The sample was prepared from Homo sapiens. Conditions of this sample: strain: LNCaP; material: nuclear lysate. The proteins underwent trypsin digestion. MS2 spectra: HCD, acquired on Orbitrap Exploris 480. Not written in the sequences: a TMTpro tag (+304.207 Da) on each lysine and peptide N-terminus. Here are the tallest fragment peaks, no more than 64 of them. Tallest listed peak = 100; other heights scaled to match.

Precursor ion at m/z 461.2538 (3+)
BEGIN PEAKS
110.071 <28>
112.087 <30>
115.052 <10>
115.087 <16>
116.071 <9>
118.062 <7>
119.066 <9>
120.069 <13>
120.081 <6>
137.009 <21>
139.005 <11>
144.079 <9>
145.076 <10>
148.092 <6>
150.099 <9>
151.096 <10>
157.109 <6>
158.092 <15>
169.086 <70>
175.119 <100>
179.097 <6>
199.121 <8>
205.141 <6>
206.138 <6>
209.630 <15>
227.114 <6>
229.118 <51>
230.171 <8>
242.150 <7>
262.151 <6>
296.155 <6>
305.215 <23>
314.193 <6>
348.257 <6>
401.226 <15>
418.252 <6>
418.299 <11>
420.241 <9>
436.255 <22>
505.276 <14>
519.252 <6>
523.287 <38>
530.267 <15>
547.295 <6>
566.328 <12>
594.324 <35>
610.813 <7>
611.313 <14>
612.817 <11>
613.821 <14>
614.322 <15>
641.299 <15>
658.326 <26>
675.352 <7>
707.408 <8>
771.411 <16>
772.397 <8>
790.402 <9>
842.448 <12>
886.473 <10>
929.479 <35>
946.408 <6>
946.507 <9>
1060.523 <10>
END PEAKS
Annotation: y1 +R at 175.12, y3 +SR at 418.25, y3 2+ at 209.63, y4 +E at 547.30, y5 +Q at 675.35, y8 +SAL at 946.51, b1 +M at 436.26, b2 +S at 523.29, b3 +A at 594.32, b4 +L at 707.41, y1-H2O at 157.11, y1-NH3 at 158.09, y2-NH3 at 314.19, y3-NH3 at 401.23, y4-NH3 at 530.27, y5-NH3 at 658.33, y6-NH3 at 771.41, y7-NH3 at 842.45, y8-NH3 at 929.48, b2-H2O at 505.28, a3 at 566.33, internal LQ at 242.15, imm. R-NH3 at 112.09, whole tag at 305.22
Matches:
1. MSALQESRR - very high, 99%
Precursor error: -5.2 ppm | Intensity explained: 49% | Residues the ladder does not order: S7-R8